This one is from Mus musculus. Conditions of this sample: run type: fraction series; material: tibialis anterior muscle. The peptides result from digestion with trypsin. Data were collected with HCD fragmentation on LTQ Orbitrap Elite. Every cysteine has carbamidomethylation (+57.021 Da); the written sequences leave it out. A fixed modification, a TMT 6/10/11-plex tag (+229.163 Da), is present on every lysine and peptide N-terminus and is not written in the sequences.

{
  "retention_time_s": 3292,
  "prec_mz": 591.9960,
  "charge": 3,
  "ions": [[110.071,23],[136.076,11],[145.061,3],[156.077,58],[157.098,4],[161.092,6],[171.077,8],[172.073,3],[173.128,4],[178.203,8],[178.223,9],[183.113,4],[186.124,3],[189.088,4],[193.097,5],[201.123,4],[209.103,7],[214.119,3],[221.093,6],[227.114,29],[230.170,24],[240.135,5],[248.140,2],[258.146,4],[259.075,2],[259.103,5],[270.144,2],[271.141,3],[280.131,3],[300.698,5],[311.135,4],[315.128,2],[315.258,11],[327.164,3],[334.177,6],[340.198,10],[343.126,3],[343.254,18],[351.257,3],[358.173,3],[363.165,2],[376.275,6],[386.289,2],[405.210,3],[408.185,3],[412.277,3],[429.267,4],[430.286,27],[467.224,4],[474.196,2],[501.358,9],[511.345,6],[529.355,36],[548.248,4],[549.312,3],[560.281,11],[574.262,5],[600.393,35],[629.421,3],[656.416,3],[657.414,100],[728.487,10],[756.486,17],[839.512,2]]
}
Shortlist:
1) ISVAGVTSGNVGYLAH (very strong, 99%)
Molecular formula: C76[13C]4H129N20[15N]O24
Calculated mass: 1772.9624 Da
Bond coverage: 10 of 15
Protein: Aspartate aminotransferase, mitochondrial (Got2, P05202)
Protein positions: 408-423
Measured neutral mass: 1772.966 Da
Peptide ends: one end was not made by the enzyme
Peak identities: {"imm(H)": 110.07, "imm(Y)": 136.08, "internal SG": 145.06, "y1": 156.08, "internal GV": 157.10, "internal TS-CO": 161.09, "internal TS-H2O": 171.08, "internal GN": 172.07, "internal VT-CO": 173.13, "internal VT-H2O": 183.11, "internal NV-CO": 186.12, "internal TS": 189.09, "internal GY-CO": 193.10, "internal VT": 201.12, "y2-H2O": 209.10, "internal NV": 214.12, "internal GY": 221.09, "y2": 227.11, "cleaved tag": 230.17, "internal SVA-H2O": 240.14, "internal SVA": 258.15, "internal SGN": 259.10, "internal GNV": 271.14, "a1": 315.26, "internal GYL": 334.18, "y3": 340.20, "b1": 343.25, "internal SGNV": 358.17, "b2-H2O": 412.28, "b2": 430.29, "a3": 501.36, "b3-H2O": 511.35, "b3": 529.36, "y5": 560.28, "b4": 600.39, "a5": 629.42, "b5": 657.41, "a6": 728.49, "b6": 756.49, "b7-H2O": 839.51}